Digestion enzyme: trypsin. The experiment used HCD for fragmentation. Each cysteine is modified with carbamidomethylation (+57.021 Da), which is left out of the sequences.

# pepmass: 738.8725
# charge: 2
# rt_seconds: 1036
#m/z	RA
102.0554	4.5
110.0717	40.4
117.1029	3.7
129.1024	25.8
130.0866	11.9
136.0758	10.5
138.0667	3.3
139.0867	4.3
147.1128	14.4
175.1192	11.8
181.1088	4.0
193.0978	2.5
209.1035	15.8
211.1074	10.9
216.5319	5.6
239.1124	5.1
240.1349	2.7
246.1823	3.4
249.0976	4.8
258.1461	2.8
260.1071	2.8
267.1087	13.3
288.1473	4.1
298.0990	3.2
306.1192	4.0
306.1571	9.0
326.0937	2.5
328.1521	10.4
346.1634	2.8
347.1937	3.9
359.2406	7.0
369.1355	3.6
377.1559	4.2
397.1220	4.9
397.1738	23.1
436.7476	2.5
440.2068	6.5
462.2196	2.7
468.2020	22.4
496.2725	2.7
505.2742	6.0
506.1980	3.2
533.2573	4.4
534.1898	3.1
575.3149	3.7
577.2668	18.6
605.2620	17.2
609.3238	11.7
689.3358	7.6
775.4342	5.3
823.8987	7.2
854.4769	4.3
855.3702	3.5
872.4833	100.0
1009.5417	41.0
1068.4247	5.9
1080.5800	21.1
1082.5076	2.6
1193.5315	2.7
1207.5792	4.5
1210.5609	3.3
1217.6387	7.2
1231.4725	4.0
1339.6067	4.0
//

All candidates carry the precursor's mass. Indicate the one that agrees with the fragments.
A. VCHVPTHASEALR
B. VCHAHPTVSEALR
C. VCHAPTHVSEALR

Chosen: B (VCHAHPTVSEALR).

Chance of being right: 99%
Ion assignments:
  102.0554 imm E
  110.0717 imm H
  175.1192 y1
  181.1088 int HA-CO
  209.1035 int HA
  260.1071 b2
  298.0990 int CH
  306.1571 int AHP
  346.1634 int HAH
  359.2406 y3
  369.1355 int CHA
  436.7476 y8^2+
  440.2068 a4
  468.2020 b4
  496.2725 y9-H2O^2+
  505.2742 y9^2+
  575.3149 y5
  577.2668 a5
  605.2620 b5
  609.3238 y11^2+
  689.3358 y12^2+
  775.4342 y7
  854.4769 y8-H2O
  872.4833 y8
  1009.5417 y9
  1080.5800 y10
  1217.6387 y11